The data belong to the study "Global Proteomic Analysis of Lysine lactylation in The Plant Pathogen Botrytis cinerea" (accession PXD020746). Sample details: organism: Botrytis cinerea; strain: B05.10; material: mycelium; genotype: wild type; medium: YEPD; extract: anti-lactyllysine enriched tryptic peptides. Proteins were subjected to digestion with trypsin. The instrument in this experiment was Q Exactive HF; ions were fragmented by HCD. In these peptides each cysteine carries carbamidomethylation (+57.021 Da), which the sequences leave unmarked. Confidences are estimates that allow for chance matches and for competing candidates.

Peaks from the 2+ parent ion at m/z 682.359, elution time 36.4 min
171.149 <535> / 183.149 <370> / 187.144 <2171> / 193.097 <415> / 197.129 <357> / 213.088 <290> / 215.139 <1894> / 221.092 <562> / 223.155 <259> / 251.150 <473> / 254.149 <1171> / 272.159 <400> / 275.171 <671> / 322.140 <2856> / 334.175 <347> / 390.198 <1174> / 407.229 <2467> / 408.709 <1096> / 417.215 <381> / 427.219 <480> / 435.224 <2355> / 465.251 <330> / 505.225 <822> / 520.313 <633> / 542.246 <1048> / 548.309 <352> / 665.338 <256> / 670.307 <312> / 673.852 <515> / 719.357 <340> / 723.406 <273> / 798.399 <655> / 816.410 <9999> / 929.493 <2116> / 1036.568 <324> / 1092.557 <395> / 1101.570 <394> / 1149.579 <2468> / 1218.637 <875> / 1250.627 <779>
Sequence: ITGYLPK[hydroxyisobutyryl]DDGAK
Confidence in the match: 0.90
Mods: hydroxyisobutyrylation on K7; Elemental formula: C61H98N14O21; Calculated monoisotopic mass: 1362.7031 Da; Backbone bonds with an ion: 9 of 11; Precursor neutral mass: 1362.703 Da; Stretches of unproven order: G10-K12
Fragment matches: y3+ +GAK 275.171; y4+ +D 390.198; y5+ +D 505.225; y6+ +K[hydroxyisobutyryl] 719.357; y7+ +P 816.410; y7++ 408.709; y8+ +L 929.493; y8++ 465.251; y9+ +Y 1092.557; y10+ +G 1149.579; y11+ +T 1250.627; b2+ +IT 215.139; b3+ +G 272.159; b4+ +Y 435.224; b5+ +L 548.309; y7-H2O+ 798.399; b2-H2O+ 197.129; b3-H2O+ 254.149; b4-H2O+ 417.215; a2+ 187.144; a4+ 407.229; a5+ 520.313; p-NH3++ 673.852; internal-GY-CO 193.097; internal-GY 221.092; internal-TGY 322.140; internal-GYL 334.175; internal-PK[hydroxyisobutyryl]D 427.219; internal-PK[hydroxyisobutyryl]DD 542.246; internal-PK[hydroxyisobutyryl]DDGA 670.307